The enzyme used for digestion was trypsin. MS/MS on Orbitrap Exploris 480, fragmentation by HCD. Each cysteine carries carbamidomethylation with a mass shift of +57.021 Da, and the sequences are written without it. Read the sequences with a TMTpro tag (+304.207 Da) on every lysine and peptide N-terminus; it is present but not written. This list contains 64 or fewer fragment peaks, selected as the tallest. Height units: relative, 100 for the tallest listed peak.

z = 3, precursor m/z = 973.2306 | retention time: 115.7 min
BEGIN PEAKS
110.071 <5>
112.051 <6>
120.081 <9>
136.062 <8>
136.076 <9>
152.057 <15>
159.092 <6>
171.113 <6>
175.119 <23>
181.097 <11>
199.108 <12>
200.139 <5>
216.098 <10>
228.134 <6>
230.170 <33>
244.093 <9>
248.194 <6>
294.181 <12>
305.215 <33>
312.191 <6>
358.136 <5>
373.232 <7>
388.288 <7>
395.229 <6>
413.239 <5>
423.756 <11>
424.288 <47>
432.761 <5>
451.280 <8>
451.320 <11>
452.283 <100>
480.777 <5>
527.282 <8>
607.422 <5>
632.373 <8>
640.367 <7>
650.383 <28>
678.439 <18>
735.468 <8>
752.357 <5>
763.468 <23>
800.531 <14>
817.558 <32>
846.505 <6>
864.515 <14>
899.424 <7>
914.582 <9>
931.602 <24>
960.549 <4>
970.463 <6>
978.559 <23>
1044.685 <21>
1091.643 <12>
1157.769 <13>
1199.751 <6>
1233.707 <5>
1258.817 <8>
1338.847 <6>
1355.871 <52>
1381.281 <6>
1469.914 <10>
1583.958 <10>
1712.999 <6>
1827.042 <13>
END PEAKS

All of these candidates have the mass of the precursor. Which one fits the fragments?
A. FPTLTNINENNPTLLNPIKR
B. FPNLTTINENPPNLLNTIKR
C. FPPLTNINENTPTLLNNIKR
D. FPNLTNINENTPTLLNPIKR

It's A: FPTLTNINENNPTLLNPIKR.

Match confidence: very strong
Ions assigned:
120.08 imm. F
171.11 internal-PT-28
175.12 y1
181.10 internal-PT-18
199.11 internal-PT
200.14 internal-NI-28
216.10 internal-TN
228.13 internal-NI
244.09 internal-NE
294.18 internal-PTL-18
305.22 whole tag
312.19 internal-PTL
358.14 internal-NEN
413.24 internal-PTLT
424.29 a1
452.28 b1
527.28 internal-PTLTN
607.42 y2
632.37 b3-18
640.37 internal-PTLTNI
650.38 b3
678.44 y9^2
735.47 a4
763.47 b4
800.53 y4-17
817.56 y4
846.51 b5-18
864.52 b5
914.58 y5-17
931.60 y5
960.55 b6-18
978.56 b6
1044.69 y6
1091.64 b7
1157.77 y7
1233.71 y19^2
1258.82 y8
1338.85 y9-17
1355.87 y9
1469.91 y10
1583.96 y11
1713.00 y12
1827.04 y13